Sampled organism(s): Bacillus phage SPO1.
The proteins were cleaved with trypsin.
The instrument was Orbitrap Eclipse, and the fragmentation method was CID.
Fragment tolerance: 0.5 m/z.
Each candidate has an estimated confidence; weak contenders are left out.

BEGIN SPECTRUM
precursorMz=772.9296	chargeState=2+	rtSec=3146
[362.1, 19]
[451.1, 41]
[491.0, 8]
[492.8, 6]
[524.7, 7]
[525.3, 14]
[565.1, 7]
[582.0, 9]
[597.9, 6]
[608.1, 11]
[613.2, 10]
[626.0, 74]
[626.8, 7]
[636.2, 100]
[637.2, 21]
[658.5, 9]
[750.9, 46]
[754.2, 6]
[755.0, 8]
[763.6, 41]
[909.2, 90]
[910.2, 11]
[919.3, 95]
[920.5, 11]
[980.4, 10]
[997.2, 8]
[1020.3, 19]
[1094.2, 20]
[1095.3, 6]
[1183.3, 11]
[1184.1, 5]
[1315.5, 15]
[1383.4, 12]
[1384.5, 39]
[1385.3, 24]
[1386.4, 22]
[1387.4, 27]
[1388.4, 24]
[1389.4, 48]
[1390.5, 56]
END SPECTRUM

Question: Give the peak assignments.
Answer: 362.1 is b1; 451.1 is y1; 525.3 is b2; 565.1 is y2; 608.1 is b3-18; 626.0 is b3; 636.2 is y3; 637.2 is y3+i; 763.6 is prec-18(2+); 909.2 is b6; 910.2 is b6+i; 919.3 is y6; 920.5 is y6+i; 980.4 is b7; 1020.3 is y7; 1094.2 is b8; 1095.3 is b8+i; 1183.3 is y8; 1184.1 is y8+i

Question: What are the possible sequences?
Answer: [TMTpro]-GYTPADANK[TMTpro]
How sure: 99%

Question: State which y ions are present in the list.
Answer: y1, y2, y3, y6, y7 and y8.

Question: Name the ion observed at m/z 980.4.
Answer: The signal at m/z 980.4 is annotated b7: the first 7 residues (GYTPADA), charge 1+.

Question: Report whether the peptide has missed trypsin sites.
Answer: Missed cleavages: none.

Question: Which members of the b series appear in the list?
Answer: b1, b2, b3, b6, b7 and b8.